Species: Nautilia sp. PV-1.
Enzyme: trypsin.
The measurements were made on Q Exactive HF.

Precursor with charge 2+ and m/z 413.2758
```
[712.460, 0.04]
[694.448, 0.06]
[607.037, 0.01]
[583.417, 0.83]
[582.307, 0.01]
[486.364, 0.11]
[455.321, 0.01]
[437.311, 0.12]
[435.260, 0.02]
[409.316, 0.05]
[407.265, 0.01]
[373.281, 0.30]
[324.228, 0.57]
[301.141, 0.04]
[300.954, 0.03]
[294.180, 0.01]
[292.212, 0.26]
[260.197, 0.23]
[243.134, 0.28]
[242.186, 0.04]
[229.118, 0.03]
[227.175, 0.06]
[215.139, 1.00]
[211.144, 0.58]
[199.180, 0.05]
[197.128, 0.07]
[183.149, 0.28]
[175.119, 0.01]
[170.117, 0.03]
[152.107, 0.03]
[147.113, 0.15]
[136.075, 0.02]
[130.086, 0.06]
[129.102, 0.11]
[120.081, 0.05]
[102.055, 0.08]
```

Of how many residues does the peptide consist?
7 residues.

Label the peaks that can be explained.
147.113: y1
260.197: y2
373.281: y3
486.364: y4
583.417: y5
292.212: y5²⁺
712.460: y6
243.134: b2
129.102: y1-H2O
130.086: y1-NH3
242.186: y2-H2O
694.448: y6-H2O
435.260: b4-H2O
215.139: a2
183.149: internal-PI-CO
199.180: internal-II-CO
211.144: internal-PI
227.175: internal-II
324.228: internal-PII
437.311: internal-PIIL
102.055: imm. E

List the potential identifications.
LEPIILK
Estimated confidence: 0.99
Other contenders: none

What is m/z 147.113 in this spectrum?
Peak at m/z 147.113, assigned y1: the last residue (K), charge 1+.